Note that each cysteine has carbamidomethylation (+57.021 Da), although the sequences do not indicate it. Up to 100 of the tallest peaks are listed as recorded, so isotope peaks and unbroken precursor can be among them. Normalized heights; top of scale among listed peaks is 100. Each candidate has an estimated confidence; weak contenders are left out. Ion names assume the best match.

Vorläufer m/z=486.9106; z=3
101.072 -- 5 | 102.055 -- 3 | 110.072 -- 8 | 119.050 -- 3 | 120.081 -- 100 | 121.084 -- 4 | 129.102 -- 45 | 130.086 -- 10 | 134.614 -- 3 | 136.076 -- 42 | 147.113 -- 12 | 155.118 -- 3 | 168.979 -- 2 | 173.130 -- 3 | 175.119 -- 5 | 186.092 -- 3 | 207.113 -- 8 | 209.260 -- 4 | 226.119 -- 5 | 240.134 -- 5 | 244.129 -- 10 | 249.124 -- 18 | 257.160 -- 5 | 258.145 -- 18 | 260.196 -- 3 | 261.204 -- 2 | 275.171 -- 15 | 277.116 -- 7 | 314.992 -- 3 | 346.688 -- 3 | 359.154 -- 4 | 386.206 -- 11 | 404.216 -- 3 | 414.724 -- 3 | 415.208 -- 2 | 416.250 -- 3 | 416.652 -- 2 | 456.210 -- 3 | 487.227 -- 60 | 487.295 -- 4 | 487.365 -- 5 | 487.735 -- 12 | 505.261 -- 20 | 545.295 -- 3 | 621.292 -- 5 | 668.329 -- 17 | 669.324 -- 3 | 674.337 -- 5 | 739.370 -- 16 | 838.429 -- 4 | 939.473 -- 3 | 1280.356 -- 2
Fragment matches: y1 (147.11), y2 (275.17), y3 (404.22), y4 (505.26), y5 (668.33), y6 (739.37), y7 (838.43), y8 (939.47), b2 (277.12), b5 (621.29), y1-H2O (129.10), y1-NH3 (130.09), y2-H2O (257.16), y2-NH3 (258.15), y3-H2O (386.21), y4-H2O²⁺ (244.13), a2 (249.12), int TEQ (359.15), imm(Q) (101.07), imm(E) (102.06), imm(F) (120.08), imm(Y) (136.08), imm(F) M+1 (121.08)
Interpretation: FEDKTVAYTEQK
Certainty: near certain
Elemental formula: C65H99N15O23; Error: +4.2 ppm; Share of listed intensity explained: 69%; Bonds covered: 9 of 11; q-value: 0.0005; Precursor neutral mass: 1457.710 Da; Order taken from the database: F1-E2, D3-K4

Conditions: The sample was sourced from Homo sapiens. Experimental condition: run type: fraction series; material: kidney cortex biopsy, pooled; fraction: gel slice 12. The peptides come from proteins digested with trypsin. Spectrometer: Q Exactive HF.